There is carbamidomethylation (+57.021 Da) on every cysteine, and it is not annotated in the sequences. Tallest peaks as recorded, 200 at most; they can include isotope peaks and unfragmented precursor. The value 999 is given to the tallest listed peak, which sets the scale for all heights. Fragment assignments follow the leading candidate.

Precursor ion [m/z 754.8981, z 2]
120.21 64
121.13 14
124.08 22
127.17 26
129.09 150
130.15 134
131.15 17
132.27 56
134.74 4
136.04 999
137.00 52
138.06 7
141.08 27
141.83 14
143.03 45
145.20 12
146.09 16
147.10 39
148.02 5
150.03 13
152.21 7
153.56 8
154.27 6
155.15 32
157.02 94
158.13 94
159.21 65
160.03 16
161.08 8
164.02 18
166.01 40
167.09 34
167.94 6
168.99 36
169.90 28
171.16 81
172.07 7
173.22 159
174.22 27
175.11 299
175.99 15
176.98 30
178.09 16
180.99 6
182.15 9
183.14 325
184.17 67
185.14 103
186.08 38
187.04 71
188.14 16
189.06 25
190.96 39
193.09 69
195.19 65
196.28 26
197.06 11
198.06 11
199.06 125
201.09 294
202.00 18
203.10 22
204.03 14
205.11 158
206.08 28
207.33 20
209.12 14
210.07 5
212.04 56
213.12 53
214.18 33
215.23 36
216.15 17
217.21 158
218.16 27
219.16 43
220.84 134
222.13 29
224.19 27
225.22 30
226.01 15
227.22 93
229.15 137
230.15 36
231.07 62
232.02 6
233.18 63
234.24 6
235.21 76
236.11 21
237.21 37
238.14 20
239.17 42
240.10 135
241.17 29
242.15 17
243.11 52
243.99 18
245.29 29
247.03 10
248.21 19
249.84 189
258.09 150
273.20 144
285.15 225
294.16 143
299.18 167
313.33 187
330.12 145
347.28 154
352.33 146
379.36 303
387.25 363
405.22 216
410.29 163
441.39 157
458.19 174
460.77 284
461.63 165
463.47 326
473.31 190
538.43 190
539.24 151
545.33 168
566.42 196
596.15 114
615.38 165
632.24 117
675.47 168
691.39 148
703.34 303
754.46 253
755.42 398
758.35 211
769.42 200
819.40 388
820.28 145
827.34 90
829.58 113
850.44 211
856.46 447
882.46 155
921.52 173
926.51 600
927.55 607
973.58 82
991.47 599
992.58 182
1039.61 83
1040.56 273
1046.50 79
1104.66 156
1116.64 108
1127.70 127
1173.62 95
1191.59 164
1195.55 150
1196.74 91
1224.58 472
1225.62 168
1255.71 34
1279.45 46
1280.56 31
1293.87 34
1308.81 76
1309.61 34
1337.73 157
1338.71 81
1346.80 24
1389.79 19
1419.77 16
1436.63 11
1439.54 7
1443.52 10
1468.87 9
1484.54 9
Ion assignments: y1-18 (157.02); y1-17 (158.13); y1 (175.11); a2 (176.98); b2-18 (187.04); b2 (205.11); b4-18 (387.25); b4 (405.22); y8^2 (410.29); y9^2 (460.77); y4 (473.31); y6 (691.39); y8 (819.40); y8 M+1 (820.28); y10 (991.47); y10 M+1 (992.58); y11 (1104.66); y12-18 (1173.62); y12 (1191.59)
Likeliest peptide: FGLSLATGAAM[Oxidation]NAIR [almost certain]
Modifications: oxidation on M11 | Precursor error: -0.0 ppm | Cleavages seen: 9 of 14 | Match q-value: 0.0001 | Organism: Mycolicibacterium smegmatis | Neutral mass: 1507.782 Da

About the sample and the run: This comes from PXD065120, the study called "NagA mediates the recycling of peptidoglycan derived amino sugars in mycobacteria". Sample source (organism): Mycolicibacterium smegmatis. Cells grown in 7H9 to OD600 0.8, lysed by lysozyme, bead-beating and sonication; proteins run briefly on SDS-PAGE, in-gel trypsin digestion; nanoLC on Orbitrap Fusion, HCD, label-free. Sample conditions: material: whole cells; medium: Middlebrook 7H9; time: mid-exponential phase (OD600 0.8); genotype: wild type. Protein digestion was performed with trypsin. For these measurements the instrument was Orbitrap Fusion. Fragments were measured at unit resolution, so match them within 0.5 m/z.